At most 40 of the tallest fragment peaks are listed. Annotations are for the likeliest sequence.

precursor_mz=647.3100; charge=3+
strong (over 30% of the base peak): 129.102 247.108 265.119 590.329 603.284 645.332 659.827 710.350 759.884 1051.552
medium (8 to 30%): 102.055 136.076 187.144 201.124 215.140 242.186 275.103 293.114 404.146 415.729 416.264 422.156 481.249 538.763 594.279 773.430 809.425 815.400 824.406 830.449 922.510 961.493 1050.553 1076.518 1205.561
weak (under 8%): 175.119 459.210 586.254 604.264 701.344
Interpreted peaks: 102.06: a1 | 136.08: immonium Y | 175.12: y1 | 187.14: int(TI-CO) | 201.12: int(VT) | 215.14: int(TI) | 265.12: a2 | 275.10: b2-H2O | 293.11: b2 | 404.15: b3-H2O | 415.73: y9++ | 416.26: y4 | 422.16: b3 | 459.21: int(TIED) | 481.25: y10++ | 538.76: y11++ | 594.28: y12-H2O++ | 603.28: y12++ | 604.26: b5-H2O | 645.33: y7 | 659.83: y13++ | 701.34: y14-H2O++ | 710.35: y14++ | 759.88: y15++ | 773.43: y8 | 815.40: y16-H2O++ | 824.41: y16++ | 830.45: y9 | 961.49: y10 | 1076.52: y11 | 1205.56: y12
Sequences that fit:
1) EYEVTIEDMGKGGDGIAR (near certain, 99%)
Calculated mass: 1938.8993 Da; Share of listed intensity explained: 75%; Cleavages seen: 12 of 17; Order not fixed by the main ion series: E1-Y2, G12-D14, G15-A17

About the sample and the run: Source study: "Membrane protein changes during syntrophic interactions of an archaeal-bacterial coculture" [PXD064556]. Species in the dataset: Nitratidesulfovibrio vulgaris str. Hildenborough and Methanococcus maripaludis S2. Conditions of this sample: treatment: monoculture; material: whole cells; medium: CCMA medium, anaerobic, 37 °C; time: stationary phase. Proteins were digested with trypsin. The instrument in this experiment was Orbitrap Exploris 480; ions were fragmented by HCD.